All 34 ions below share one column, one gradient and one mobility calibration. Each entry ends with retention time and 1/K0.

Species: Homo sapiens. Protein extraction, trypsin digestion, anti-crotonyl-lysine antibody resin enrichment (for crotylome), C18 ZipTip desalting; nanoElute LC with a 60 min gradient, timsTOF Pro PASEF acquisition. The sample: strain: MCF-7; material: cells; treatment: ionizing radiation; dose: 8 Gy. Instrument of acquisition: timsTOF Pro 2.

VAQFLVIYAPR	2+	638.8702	49.6	0.953
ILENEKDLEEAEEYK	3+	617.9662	28.6	0.899
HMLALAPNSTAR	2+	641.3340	20.7	0.933
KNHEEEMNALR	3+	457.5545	12.1	0.790
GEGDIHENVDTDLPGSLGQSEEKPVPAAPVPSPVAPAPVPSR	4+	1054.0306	41.6	0.993
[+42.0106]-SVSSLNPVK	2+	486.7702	21.5	0.829
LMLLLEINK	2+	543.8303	46.7	0.887
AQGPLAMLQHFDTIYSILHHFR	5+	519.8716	58.2	0.830
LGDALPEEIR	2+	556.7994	26.6	0.925
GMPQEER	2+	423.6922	11.1	0.778
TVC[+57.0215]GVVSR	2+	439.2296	14.8	0.791
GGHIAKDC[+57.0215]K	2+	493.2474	12.1	0.724
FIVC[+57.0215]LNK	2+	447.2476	34.8	0.798
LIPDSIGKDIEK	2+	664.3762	35.4	0.978
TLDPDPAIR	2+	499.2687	25.8	0.829
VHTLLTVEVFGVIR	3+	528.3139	52.6	0.865
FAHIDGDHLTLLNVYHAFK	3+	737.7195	45.3	1.048
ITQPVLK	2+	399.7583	26.5	0.796
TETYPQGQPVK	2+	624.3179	15.6	0.919
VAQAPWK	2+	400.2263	20.9	0.740
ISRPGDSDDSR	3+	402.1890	10.5	0.724
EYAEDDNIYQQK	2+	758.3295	20.9	1.016
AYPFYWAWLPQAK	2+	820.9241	58.7	1.097
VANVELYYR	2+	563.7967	31.3	0.910
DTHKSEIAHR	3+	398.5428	4.0	0.712
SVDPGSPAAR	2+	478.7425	12.2	0.774
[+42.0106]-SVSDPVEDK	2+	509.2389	15.0	0.846
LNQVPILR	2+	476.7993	29.4	0.860
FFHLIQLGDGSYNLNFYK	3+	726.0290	53.9	0.953
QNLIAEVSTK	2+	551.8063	30.8	0.898
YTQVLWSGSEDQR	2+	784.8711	32.4	1.038
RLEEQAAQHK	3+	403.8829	9.5	0.730
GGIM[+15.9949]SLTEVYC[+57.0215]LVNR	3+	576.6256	57.7	0.865
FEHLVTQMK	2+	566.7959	26.7	0.893